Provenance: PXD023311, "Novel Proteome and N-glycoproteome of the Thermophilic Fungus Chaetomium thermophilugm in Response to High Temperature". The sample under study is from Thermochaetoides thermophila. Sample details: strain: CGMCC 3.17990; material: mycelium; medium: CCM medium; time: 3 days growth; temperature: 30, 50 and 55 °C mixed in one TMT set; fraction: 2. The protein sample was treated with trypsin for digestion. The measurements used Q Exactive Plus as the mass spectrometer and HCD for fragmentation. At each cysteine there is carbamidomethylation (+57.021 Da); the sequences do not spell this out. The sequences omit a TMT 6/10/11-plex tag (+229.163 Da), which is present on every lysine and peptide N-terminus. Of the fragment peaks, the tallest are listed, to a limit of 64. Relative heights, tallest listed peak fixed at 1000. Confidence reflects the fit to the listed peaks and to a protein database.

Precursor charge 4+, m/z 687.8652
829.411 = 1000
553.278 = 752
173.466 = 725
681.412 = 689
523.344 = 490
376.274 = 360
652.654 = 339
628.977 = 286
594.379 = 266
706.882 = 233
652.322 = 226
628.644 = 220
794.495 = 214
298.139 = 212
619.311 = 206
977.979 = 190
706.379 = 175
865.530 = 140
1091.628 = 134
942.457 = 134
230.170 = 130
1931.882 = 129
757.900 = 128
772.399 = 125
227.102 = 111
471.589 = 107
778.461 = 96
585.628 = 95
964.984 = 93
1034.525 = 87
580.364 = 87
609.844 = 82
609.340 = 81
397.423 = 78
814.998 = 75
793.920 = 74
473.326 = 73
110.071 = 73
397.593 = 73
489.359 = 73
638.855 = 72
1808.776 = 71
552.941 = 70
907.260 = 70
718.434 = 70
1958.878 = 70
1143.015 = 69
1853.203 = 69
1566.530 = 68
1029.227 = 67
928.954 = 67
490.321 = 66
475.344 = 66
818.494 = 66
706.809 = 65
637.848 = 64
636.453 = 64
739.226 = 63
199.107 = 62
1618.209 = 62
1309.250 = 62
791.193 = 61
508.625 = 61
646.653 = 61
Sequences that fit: {"FLEVLRDDGHMDPEALSAFK": 0.99}
Theoretical neutral mass: 2747.4358 Da
Protein match: UDP-glucose-glycoprotein glucosyltransferase-like protein (CTHT_0048990, G0SB58)
Residues: 85-104
Protein's organism: Chaetomium thermophilum
Measured neutral mass: 2747.432 Da
Order not shown by the fragments: F1-L2, E3-V4, L5-D8, M11-D12
Annotated peaks:
ion	m/z
imm H	110.07
int PE-CO	199.11
int PE	227.10
intact tag	230.17
int PEA	298.14
y1	376.27
b2	490.32
y2	523.34
b12^3	553.28
b13^3	585.63
y3	594.38
b8^2	609.34
b8^2+i	609.84
b14^3	628.64
b14^3+i	628.98
b9^2	637.85
b15^3	652.32
b15^3+i	652.65
y4	681.41
b10^2	706.38
b10^2+i	706.88
b4	718.43
y5	794.50
b12^2	829.41
y6	865.53
b14^2	942.46
b15^2	977.98
b16^2	1034.53
y8	1091.63